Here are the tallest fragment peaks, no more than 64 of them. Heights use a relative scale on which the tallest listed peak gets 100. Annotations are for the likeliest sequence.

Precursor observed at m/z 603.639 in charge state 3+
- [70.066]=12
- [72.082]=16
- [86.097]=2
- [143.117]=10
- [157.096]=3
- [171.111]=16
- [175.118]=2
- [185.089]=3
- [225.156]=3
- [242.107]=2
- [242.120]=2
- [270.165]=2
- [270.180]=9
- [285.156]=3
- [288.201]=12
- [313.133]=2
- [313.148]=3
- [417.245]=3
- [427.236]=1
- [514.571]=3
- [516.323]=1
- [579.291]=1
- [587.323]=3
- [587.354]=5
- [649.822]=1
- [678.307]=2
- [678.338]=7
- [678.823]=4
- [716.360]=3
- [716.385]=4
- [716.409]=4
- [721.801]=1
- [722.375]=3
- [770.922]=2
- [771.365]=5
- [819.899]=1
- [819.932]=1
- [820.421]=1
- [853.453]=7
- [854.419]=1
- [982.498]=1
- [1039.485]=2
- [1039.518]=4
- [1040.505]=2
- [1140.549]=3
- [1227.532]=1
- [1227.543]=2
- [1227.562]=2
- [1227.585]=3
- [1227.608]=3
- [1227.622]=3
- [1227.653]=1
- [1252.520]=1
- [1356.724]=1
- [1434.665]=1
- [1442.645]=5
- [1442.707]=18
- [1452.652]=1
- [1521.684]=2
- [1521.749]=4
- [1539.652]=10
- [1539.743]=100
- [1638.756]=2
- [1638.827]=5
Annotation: 175.118 y1, 288.201 y2, 417.245 y3, 516.323 y4, 587.354 y5, 716.385 y6, 853.453 y7, 427.236 y7++, 982.498 y8, 1039.518 y9, 1140.549 y10, 1227.585 y11, 649.822 y12++, 678.338 y13++, 1442.707 y14, 1539.743 y15, 1638.827 y16, 819.899 y16++, 171.111 b2, 270.180 b3, 1521.749 b16, 143.117 a2, 157.096 int PS-CO, 185.089 int PS, 313.148 int PSGA, 70.066 imm. P, 72.082 imm. V, 86.097 imm. L/I, 1040.505 y9 isotope
Possible identities:
1) GIVPSGASTGEHEAVELR (confidence 99%)
Mods: none
Formula: C76H125N23O28
Calculated mass: 1807.9064 Da
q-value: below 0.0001
From protein: Enolase (eno, Q1KMS6)
Residues: 35-52
Taxon: Limosilactobacillus reuteri
Observed mass: 1807.895 Da

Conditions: Experimental condition: organism: Lactobacillus reuteri; strain: ATCC 23272; material: cell pellet; time: 60 h growth; medium: MRS broth, anaerobic. Proteins were digested with trypsin. Acquired on TripleTOF 5600.